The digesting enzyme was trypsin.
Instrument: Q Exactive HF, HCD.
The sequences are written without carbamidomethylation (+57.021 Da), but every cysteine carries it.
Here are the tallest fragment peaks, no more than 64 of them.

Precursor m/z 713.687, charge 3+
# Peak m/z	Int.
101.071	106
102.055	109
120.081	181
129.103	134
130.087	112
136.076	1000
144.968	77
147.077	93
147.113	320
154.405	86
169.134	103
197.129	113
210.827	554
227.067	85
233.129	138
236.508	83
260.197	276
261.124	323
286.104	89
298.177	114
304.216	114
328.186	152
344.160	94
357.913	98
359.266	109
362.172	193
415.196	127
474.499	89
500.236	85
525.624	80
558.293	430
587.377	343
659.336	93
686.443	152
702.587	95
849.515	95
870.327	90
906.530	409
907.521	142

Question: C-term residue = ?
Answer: K (lysine).

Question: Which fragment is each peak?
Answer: 101.071 (imm Q) | 102.055 (imm E) | 129.103 (y1-H2O) | 130.087 (y1-NH3) | 136.076 (imm Y) | 147.113 (y1) | 169.134 (internal PV-CO) | 197.129 (internal PV) | 233.129 (a2) | 260.197 (y2) | 261.124 (b2) | 298.177 (internal TPV) | 328.186 (internal VDL) | 344.160 (b3-H2O) | 359.266 (y3) | 362.172 (b3) | 500.236 (internal PVTSD) | 558.293 (b5) | 587.377 (y5) | 659.336 (b6) | 686.443 (y6) | 849.515 (y7) | 906.530 (y8)

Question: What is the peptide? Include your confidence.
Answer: PYTPVTSDEDQGYVDLVIK
Assignment confidence: firm, 99%

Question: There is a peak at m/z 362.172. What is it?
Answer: The m/z 362.172 peak is b3, meaning the first 3 residues (PYT), charge 1+.